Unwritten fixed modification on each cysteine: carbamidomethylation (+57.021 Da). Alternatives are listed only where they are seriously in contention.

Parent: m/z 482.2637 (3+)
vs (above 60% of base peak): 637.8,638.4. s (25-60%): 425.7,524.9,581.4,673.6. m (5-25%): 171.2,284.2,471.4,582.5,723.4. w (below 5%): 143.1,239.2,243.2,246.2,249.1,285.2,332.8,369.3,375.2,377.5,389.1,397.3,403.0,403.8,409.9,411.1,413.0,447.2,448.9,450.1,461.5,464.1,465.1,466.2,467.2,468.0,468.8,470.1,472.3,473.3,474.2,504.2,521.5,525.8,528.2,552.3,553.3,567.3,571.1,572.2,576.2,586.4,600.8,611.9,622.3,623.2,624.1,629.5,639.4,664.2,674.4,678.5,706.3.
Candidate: VALIDRLCEEAR, probability 99%
Modified residues: only the fixed ones
Molecular formula: C60H105N19O20S
Theoretical neutral mass: 1443.7504 Da
Explained intensity: 57%
Neutral mass: 1443.769 Da
Residues the ladder does not order: D5-C8, E9-R12
Assigned peaks:
- y10 2+, 637.8
- y9 2+, 581.4
- y8 2+, 524.9
- y11 2+, 673.6
- y10 3+, 425.7
- b2, 171.2
- b3, 284.2
- b8 2+, 471.4
- b4, 397.3
- y4, 504.2

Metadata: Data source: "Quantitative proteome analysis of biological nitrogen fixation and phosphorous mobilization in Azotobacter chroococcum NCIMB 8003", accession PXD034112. The sample: organism: Azotobacter chroococcum; strain: NCIMB 8003; material: cells. Digestion enzyme: trypsin. The peptide ions were fragmented by CID; the mass spectrometer was Orbitrap Fusion. Low-resolution MS/MS; allow 0.5 m/z on fragment masses.